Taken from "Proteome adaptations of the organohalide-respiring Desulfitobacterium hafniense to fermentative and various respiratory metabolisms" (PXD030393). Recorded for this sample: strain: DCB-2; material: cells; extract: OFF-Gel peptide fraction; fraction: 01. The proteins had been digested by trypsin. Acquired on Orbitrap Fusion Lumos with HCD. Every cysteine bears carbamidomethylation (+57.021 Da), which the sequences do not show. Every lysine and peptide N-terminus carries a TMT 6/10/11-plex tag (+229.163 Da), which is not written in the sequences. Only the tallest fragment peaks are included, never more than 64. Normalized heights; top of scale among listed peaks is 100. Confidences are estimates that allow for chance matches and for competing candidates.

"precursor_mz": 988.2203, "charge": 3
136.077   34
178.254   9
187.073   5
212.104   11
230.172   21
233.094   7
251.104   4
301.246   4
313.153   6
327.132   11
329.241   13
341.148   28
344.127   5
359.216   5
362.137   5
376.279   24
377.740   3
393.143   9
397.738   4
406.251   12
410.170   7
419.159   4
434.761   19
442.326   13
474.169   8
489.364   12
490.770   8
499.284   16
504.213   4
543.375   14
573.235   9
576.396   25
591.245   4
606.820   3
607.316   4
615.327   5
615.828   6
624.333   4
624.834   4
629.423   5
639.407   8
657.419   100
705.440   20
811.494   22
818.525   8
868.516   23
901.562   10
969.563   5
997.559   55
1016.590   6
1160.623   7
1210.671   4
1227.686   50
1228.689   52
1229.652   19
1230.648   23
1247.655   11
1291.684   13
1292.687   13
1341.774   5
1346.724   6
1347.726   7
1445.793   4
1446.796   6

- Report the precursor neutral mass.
  In daltons, 2961.639, from (m/z − 1.00728) × 3.

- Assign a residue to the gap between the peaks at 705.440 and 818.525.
  The residue mass of leucine or isoleucine (L/I) is 113.084, which matches the gap of 113.085.

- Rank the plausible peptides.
  VITNPGGEYSVVLIPNDM[Oxidation]IESLK (high, 99%)

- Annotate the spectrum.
  136.08 (Imm-Y), 187.07 (int(GE)), 212.10 (int(NP)), 230.17 (tag ion), 233.09 (int(YS-H2O)), 251.10 (int(YS)), 301.25 (a1), 313.15 (int(TNP)), 327.13 (int(PND)), 329.24 (b1), 341.15 (int(PGGE)), 376.28 (y1), 442.33 (b2), 474.17 (int(PNDM[Oxidation])), 489.36 (y2), 504.21 (int(PGGEY)), 543.38 (b3), 576.40 (y3), 591.25 (int(PGGEYS)), 629.42 (a4), 639.41 (b4-H2O), 657.42 (b4), 705.44 (y4), 811.49 (b6), 818.53 (y5), 868.52 (b7), 901.56 (y6-CH4SO), 969.56 (a8), 997.56 (b8), 1016.59 (y7-CH4SO), 1160.62 (b9), 1227.69 (y9-CH4SO), 1228.69 (y9-CH4SO 13C), 1229.65 (b10-H2O), 1230.65 (b10-H2O 13C), 1247.66 (b10), 1291.68 (y9), 1292.69 (y9 13C), 1346.72 (b11), 1347.73 (b11 13C), 1445.79 (b12), 1446.80 (b12 13C)

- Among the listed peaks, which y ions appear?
  y1, y2, y3, y4, y5 and y9.

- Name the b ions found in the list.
  b1, b2, b3, b4, b6, b7, b8, b9, b10, b11 and b12.

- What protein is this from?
  AbrB family transcriptional regulator (Dhaf_3590, B8FQS0), residues 7 to 29.